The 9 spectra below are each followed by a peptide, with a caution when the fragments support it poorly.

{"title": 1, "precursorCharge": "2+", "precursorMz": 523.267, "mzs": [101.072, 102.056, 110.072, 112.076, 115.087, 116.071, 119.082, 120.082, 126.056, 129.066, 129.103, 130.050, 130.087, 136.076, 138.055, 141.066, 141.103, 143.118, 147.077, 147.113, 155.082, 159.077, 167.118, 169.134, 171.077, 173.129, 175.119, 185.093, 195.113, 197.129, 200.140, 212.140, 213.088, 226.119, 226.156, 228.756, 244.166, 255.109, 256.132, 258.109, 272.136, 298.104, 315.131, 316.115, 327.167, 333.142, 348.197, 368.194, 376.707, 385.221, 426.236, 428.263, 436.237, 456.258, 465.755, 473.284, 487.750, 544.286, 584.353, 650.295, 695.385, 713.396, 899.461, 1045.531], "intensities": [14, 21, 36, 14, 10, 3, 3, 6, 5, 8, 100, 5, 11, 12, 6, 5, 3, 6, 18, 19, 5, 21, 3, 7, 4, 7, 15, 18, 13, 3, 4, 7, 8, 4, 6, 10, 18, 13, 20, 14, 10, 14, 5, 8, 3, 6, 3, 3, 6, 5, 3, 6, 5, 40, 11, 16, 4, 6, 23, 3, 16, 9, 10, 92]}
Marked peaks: imm(E) at 102.056 | y2-H2O at 129.066 | y2 at 147.077 | b2-NH3 at 255.109 | b2 at 272.136 | y3-H2O at 315.131 | y3 at 333.142 | b6-H2O^2 at 348.197 | b3-NH3 at 368.194 | b3 at 385.221 | a4 at 428.263 | b4 at 456.258 | y8^2 at 465.755 | b5 at 584.353 | b6-H2O at 695.385 | b6 at 713.396 | b7 at 899.461 | parent at 1045.531
Ranking:
* DRIAKEE[Carbamidomethyl]GA (confidence 75%)

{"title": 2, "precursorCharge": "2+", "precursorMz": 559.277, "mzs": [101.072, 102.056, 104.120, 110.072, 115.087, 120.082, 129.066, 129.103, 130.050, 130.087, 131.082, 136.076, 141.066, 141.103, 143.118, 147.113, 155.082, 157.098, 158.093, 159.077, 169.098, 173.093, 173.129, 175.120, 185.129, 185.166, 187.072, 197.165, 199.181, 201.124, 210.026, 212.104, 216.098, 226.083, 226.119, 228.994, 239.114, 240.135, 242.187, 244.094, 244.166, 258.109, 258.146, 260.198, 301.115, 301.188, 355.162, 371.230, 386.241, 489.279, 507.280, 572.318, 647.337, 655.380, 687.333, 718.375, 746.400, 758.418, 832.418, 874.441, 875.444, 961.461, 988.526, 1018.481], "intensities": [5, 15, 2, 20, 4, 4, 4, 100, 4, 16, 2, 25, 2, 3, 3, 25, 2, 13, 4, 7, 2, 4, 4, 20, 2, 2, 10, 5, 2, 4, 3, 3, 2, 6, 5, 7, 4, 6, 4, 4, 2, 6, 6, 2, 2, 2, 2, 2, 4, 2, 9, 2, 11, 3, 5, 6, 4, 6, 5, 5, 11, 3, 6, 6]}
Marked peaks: imm(Q) at 101.072 | imm(E) at 102.056 | a2 at 129.103 | y1-NH3 at 130.087 | y1 at 147.113 | b2 at 157.098 | internal GE-CO at 159.077 | internal GE at 187.072 | internal SQ at 216.098 | internal EN-H2O at 226.083 | y2-H2O at 242.187 | internal EN at 244.094 | a3 at 258.146 | y2 at 260.198 | internal GEN at 301.115 | y3-NH3 at 371.230 | y5 at 647.337 | y6 at 718.375 | y7 at 832.418 | y8 at 961.461 | y9 at 1018.481
Ranking:
* VGENAD[Carbamidomethyl]SQIK (confidence 75%)

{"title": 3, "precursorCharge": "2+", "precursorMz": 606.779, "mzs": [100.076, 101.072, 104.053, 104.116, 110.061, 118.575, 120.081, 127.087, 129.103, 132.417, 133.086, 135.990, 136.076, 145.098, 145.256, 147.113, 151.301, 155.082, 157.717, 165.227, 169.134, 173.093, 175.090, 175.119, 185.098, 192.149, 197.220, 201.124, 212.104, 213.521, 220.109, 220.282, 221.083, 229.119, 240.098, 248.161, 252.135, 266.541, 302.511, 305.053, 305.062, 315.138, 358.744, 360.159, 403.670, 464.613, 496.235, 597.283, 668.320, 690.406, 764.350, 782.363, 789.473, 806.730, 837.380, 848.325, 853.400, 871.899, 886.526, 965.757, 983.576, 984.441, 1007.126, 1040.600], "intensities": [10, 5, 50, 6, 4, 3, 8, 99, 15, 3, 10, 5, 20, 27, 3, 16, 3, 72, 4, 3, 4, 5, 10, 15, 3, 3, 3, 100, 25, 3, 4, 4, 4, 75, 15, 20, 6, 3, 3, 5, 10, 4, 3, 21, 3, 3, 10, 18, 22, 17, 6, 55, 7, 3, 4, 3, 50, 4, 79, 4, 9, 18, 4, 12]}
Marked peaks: imm(M) at 104.053 | imm(F) at 120.081 | internal AT-CO at 145.098 | internal AT-H2O at 155.082 | internal AT at 173.093 | y1 at 175.119 | a2 at 201.124 | b2 at 229.119 | b3 at 360.159 | y3 at 496.235 | y4 at 597.283 | y5 at 668.320 | y6-H2O at 764.350 | y6 at 782.363 | y7 at 853.400 | y8 at 984.441
Ranking:
* DLMANATC[Propionamide]FR (confidence 75%)

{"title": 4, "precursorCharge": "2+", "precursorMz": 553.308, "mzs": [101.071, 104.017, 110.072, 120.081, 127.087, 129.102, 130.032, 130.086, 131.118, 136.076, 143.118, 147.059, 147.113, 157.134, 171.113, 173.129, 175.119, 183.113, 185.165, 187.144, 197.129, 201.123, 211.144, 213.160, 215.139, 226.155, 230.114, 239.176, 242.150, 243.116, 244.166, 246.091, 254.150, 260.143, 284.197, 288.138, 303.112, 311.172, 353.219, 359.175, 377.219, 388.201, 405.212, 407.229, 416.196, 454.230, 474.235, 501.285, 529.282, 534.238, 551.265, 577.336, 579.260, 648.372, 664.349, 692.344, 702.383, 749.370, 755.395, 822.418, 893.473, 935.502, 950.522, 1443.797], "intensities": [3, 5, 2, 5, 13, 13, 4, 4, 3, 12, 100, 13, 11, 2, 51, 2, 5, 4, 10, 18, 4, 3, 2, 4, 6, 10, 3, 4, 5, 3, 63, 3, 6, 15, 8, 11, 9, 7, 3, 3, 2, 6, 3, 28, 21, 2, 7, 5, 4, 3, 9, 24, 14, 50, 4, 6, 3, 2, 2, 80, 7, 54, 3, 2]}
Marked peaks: y1-H2O at 129.102 | y1-NH3 at 130.086 | imm(Y) at 136.076 | a2 at 143.118 | y1 at 147.113 | b2 at 171.113 | internal VI-CO at 185.165 | internal VI at 213.160 | y2-H2O at 226.155 | internal AGL at 242.150 | y2 at 244.166 | internal C[Propionamide]A at 246.091 | internal IC[Propionamide]-CO at 260.143 | b3 at 284.197 | internal IC[Propionamide] at 288.138 | internal C[Propionamide]AG at 303.112 | internal IC[Propionamide]A at 359.175 | internal AGLY at 405.212 | y3 at 407.229 | internal IC[Propionamide]AG at 416.196 | a5 at 501.285 | b5 at 529.282 | y5 at 577.336 | y6 at 648.372 | y7 at 822.418 | y8 at 935.502
Ranking:
* AVIC[Propionamide]AGLYPK (confidence 90%)
Modified residues: propionamide on C4
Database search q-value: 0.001

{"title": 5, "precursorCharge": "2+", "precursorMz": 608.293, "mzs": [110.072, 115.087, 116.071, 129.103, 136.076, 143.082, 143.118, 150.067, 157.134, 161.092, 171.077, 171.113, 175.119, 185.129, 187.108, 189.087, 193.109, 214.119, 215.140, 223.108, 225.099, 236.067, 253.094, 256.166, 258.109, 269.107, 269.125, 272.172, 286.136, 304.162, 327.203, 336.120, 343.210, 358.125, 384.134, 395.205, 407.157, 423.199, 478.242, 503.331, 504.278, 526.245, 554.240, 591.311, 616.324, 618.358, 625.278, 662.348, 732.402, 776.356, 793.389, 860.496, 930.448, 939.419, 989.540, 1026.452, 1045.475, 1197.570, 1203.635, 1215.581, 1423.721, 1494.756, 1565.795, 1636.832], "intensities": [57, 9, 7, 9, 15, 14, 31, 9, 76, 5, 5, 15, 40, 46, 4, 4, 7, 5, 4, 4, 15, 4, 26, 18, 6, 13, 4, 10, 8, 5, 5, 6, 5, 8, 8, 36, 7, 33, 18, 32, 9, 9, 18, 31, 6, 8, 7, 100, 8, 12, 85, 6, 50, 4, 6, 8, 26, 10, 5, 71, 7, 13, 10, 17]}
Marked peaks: imm(H) at 110.072 | a2 at 143.118 | b2 at 171.113 | y1 at 175.119 | internal DH-CO at 225.099 | internal DH at 253.094 | internal HM at 269.107 | y2 at 304.162 | internal DHM at 384.134 | a4 at 395.205 | b4 at 423.199 | y4 at 504.278 | a5 at 526.245 | b5 at 554.240 | y5 at 591.311 | b6 at 625.278 | y6 at 662.348 | y7-NH3 at 776.356 | y7 at 793.389 | y8 at 930.448 | y9 at 1045.475 | parent at 1215.581
Ranking:
* GLDHMASSIER (confidence 99%)
Modified residues: none
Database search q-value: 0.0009
Specificity: one end was not made by the enzyme

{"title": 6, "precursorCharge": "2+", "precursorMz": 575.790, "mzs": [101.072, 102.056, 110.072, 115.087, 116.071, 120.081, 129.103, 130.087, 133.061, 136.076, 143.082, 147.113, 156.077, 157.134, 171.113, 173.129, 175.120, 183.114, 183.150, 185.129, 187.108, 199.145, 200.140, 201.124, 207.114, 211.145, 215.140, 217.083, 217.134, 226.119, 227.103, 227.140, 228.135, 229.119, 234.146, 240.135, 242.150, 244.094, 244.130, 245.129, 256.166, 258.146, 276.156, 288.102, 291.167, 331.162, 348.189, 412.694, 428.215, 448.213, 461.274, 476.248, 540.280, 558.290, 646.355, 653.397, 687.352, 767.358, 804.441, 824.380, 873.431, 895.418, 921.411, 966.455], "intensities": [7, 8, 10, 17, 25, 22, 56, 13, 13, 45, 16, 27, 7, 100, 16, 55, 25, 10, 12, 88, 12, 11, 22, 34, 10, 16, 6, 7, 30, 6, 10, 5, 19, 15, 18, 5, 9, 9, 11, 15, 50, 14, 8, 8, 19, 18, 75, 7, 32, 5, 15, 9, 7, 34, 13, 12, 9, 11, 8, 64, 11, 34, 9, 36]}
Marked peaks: imm(E) at 102.056 | y1-H2O at 129.103 | y1-NH3 at 130.087 | imm(Y) at 136.076 | y1 at 147.113 | a2 at 157.134 | b2 at 185.129 | b3 at 256.166 | y2-H2O at 258.146 | y2 at 276.156 | y7^2 at 412.694 | y8^2 at 448.213 | y6 at 767.358 | y7 at 824.380 | y8 at 895.418 | y9 at 966.455
Ranking:
* ALAAGGYD[Carbamidomethyl]VEK (confidence 70%)

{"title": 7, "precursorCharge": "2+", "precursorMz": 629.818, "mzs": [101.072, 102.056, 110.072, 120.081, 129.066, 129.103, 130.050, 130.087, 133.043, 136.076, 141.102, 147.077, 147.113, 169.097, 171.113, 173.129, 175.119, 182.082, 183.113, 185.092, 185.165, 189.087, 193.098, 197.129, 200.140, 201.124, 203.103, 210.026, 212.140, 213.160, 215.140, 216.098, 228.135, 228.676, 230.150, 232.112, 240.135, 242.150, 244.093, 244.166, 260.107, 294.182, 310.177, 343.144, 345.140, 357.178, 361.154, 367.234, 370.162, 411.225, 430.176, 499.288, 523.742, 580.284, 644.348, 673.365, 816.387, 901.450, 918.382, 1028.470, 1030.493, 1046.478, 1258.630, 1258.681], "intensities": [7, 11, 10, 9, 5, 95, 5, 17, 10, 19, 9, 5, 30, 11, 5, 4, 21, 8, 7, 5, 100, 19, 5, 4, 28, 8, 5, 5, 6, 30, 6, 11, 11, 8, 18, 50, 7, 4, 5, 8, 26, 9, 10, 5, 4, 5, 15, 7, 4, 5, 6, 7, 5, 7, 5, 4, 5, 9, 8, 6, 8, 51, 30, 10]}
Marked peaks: imm(E) at 102.056 | imm(F) at 120.081 | y1-H2O at 129.103 | y1-NH3 at 130.087 | y1 at 147.113 | a2 at 185.165 | b2 at 213.160 | y2 at 294.182 | y8^2 at 523.742 | y9^2 at 580.284 | y6 at 816.387 | y8-H2O at 1028.470 | y8 at 1046.478 | parent at 1258.630
Ranking:
* VITEEEKNFK with a sodium ion in place of a proton (+21.982 Da) (unlocalised) (confidence 90%)

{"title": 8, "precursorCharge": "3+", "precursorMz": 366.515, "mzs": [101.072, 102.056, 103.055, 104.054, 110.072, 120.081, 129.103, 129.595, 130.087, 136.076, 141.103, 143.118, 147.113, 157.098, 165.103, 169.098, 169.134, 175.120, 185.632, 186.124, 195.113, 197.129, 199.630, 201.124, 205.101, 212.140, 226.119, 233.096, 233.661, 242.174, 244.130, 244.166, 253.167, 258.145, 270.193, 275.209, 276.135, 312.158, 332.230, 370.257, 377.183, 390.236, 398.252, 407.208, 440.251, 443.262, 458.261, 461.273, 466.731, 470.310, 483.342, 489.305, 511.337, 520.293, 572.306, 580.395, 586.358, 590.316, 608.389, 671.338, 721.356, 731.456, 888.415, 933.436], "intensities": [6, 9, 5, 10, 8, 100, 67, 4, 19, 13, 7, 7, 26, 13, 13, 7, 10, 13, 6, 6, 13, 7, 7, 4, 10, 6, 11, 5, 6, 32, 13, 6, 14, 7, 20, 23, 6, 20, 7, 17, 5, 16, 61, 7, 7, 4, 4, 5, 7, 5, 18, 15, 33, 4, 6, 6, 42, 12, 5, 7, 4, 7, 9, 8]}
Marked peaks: imm(Q) at 101.072 | imm(E) at 102.056 | imm(M) at 104.054 | imm(F) at 120.081 | y1-H2O at 129.103 | y2-NH3^2 at 129.595 | y1-NH3 at 130.087 | y1 at 147.113 | y2 at 275.209 | b2 at 276.135 | b3 at 377.183 | y3-H2O at 443.262 | y3 at 461.273 | y7-H2O^2 at 466.731 | y4-H2O at 572.306 | y4 at 590.316 | y5 at 721.356 | y7-NH3 at 933.436
Ranking:
* FQTMEE[Carbamidomethyl]KK (confidence 55%)
* FQTMEEK[Carbamidomethyl]K (confidence 20%)

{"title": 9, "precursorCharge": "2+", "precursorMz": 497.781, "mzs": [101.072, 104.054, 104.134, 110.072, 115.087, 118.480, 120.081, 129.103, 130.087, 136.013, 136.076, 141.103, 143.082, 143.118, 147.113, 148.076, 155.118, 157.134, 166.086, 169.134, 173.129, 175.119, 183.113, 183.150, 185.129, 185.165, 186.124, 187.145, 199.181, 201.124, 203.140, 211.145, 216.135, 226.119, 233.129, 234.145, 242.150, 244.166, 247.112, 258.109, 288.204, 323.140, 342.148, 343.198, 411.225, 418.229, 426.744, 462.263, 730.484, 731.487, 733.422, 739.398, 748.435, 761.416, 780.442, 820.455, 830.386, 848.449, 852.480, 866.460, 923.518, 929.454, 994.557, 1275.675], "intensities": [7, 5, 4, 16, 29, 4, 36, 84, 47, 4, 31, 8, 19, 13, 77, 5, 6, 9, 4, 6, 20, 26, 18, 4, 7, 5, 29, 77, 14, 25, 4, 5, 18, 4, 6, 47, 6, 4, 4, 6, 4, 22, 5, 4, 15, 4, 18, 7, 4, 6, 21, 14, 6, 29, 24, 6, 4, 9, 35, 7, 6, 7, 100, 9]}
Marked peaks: imm(Q) at 101.072 | a2 at 115.087 | y1-H2O at 129.103 | y1-NH3 at 130.087 | b2 at 143.082 | y1 at 147.113 | y2-H2O at 216.135 | y2 at 234.145 | y7-NH3^2 at 418.229 | y7^2 at 426.744 | y8^2 at 462.263 | a7 at 733.422 | y6 at 739.398 | b7 at 761.416 | a8 at 820.455 | b8 at 848.449 | y7 at 852.480 | y8 at 923.518 | parent at 994.557
Ranking:
* AALQELLSK and a sodium ion in place of a proton (+21.982 Da), position not fixed by the fragments (confidence 90%)

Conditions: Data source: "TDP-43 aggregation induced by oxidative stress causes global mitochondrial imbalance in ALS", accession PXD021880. Species sampled: Mus musculus. Digest: trypsin. Instrument = Q Exactive HF. Fragment peaks have been charge-reduced to 1+ wherever their charge could be determined.